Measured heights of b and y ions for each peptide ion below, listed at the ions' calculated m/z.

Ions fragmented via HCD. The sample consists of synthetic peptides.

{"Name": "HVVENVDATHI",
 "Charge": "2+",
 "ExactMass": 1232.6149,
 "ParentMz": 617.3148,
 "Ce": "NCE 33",
 "msms": [[132.10, 14.0, "y1"], [237.13, 100.0, "b2"], [269.16, 66.0, "y2"], [336.20, 19.0, "b3"], [370.21, 21.0, "y3"], [397.20, 5.0, "b7²⁺"], [441.25, 15.0, "y4"], [465.25, 8.0, "b4"], [483.24, 19.0, "b9²⁺"], [551.77, 47.0, "b10²⁺"], [556.27, 12.0, "y5"], [579.29, 12.0, "b5"], [655.34, 5.0, "y6"], [678.36, 10.0, "b6"], [769.38, 10.0, "y7"], [793.38, 13.0, "b7"], [864.42, 16.0, "b8"], [898.43, 16.0, "y8"], [965.47, 24.0, "b9"], [997.49, 68.0, "y9"], [1096.56, 18.0, "y10"]]}

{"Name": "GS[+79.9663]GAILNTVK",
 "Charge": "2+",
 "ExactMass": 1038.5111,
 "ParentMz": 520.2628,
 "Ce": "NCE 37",
 "msms": [[147.11, 46.0, "y1"], [225.03, 3.0, "b2"], [246.18, 28.0, "y2"], [282.05, 2.0, "b3"], [344.22, 2.0, "y6²⁺"], [347.23, 27.0, "y3"], [353.09, 2.0, "b4"], [461.27, 45.0, "y4"], [574.36, 100.0, "y5"], [687.44, 57.0, "y6"], [758.48, 25.0, "y7"], [815.50, 5.0, "y8"]]}

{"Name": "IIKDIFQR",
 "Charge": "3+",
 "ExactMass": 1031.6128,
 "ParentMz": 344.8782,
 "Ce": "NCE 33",
 "msms": [[175.12, 100.0, "y1"], [303.18, 22.0, "y2"], [403.73, 11.0, "y6²⁺"], [450.25, 26.0, "y3"], [470.30, 8.0, "b4"], [563.33, 40.0, "y4"], [678.36, 90.0, "y5"], [806.45, 16.0, "y6"]]}

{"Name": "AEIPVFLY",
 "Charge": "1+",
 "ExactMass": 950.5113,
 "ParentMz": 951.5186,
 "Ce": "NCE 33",
 "msms": [[182.08, 7.0, "y1"], [201.09, 67.0, "b2"], [295.17, 25.0, "y2"], [314.17, 43.0, "b3"], [411.22, 43.0, "b4"], [442.23, 29.0, "y3"], [510.29, 25.0, "b5"], [638.35, 98.0, "y5"], [657.36, 100.0, "b6"], [751.44, 10.0, "y6"], [770.44, 10.0, "b7"]]}

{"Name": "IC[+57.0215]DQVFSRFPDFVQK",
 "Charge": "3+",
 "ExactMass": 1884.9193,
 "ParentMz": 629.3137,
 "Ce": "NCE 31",
 "msms": [[147.11, 15.3, "y1"], [274.12, 25.9, "b2"], [275.17, 21.2, "y2"], [374.24, 8.2, "y3"], [389.15, 5.9, "b3"], [503.74, 1.2, "b8²⁺"], [517.21, 3.5, "b4"], [521.31, 22.4, "y4"], [562.30, 7.1, "y9²⁺"], [635.83, 23.5, "y10²⁺"], [636.34, 20.0, "y5"], [683.32, 3.5, "b11²⁺"], [685.37, 17.7, "y11²⁺"], [733.39, 14.1, "y6"], [749.40, 29.4, "y12²⁺"], [756.85, 2.4, "b12²⁺"], [806.91, 80.0, "y13²⁺"], [880.46, 8.2, "y7"], [886.92, 100.0, "y14²⁺"], [1123.59, 4.7, "y9"], [1270.66, 9.4, "y10"], [1369.73, 2.4, "y11"]]}

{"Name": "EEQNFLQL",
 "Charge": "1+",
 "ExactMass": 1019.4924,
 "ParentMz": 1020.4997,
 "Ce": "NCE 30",
 "msms": [[259.09, 23.2, "b2"], [260.16, 17.1, "y2"], [387.15, 31.7, "b3"], [501.19, 50.0, "b4"], [648.26, 100.0, "b5"], [761.35, 13.4, "b6"], [889.41, 15.9, "b7"]]}

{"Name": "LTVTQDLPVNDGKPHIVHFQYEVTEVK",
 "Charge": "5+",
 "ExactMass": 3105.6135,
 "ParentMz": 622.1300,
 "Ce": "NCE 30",
 "msms": [[147.11, 18.0, "y1"], [215.14, 20.0, "b2"], [246.18, 30.0, "y2"], [314.21, 1.0, "b3"], [375.22, 1.0, "y3"], [415.26, 10.0, "b4"], [476.27, 8.0, "y4"], [543.31, 4.0, "b5"], [571.79, 2.0, "y9²⁺"], [575.34, 7.0, "y5"], [575.97, 6.0, "y14³⁺"], [637.68, 9.0, "y16³⁺"], [640.32, 32.0, "y10²⁺"], [658.34, 61.0, "b6"], [676.02, 7.0, "y17³⁺"], [689.85, 6.0, "y11²⁺"], [704.38, 6.0, "y6"], [714.03, 43.0, "y18³⁺"], [746.40, 4.0, "y12²⁺"], [747.06, 14.0, "y19³⁺"], [747.40, 19.0, "b20³⁺"], [771.42, 9.0, "b7"], [779.41, 100.0, "y20³⁺"], [814.93, 2.0, "y13²⁺"], [817.10, 5.0, "y21³⁺"], [855.44, 6.0, "y22³⁺"], [863.45, 41.0, "y14²⁺"], [864.97, 8.0, "b16²⁺"], [867.45, 15.0, "y7"], [956.01, 8.0, "y16²⁺"], [995.50, 8.0, "y8"], [998.52, 5.0, "y26³⁺"], [1013.52, 6.0, "y17²⁺"], [1070.54, 15.0, "y18²⁺"], [1120.59, 2.0, "b20²⁺"], [1142.57, 11.0, "y9"], [1168.61, 5.0, "y20²⁺"], [1279.63, 7.0, "y10"], [1378.70, 2.0, "y11"]]}

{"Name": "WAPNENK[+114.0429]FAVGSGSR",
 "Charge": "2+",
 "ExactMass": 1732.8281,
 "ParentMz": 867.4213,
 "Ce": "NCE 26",
 "msms": [[258.12, 3.0, "b2"], [319.17, 1.0, "y3"], [406.20, 1.0, "y4"], [463.23, 9.0, "y5"], [562.29, 4.0, "y6"], [633.33, 5.0, "y7"], [690.34, 1.0, "y12²⁺"], [738.86, 100.0, "y13²⁺"], [774.38, 8.0, "y14²⁺"], [780.40, 5.0, "y8"], [954.44, 1.0, "b7"], [1022.54, 2.0, "y9"], [1101.51, 1.0, "b8"], [1136.58, 3.0, "y10"], [1265.62, 2.0, "y11"], [1271.62, 2.0, "b10"], [1379.67, 2.0, "y12"], [1476.72, 5.0, "y13"]]}

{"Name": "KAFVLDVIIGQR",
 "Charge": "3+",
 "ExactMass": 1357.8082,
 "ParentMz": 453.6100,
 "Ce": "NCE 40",
 "msms": [[175.12, 29.0, "y1"], [200.14, 2.0, "b2"], [237.15, 2.0, "y4²⁺"], [303.18, 4.0, "y2"], [347.21, 6.0, "b3"], [360.20, 76.0, "y3"], [446.28, 20.0, "b4"], [473.28, 100.0, "y4"], [500.32, 1.0, "b9²⁺"], [559.36, 9.0, "b5"], [586.37, 27.0, "y5"], [674.39, 33.0, "b6"], [685.44, 3.0, "y6"], [773.46, 14.0, "b7"], [800.46, 2.0, "y7"], [886.54, 2.0, "b8"]]}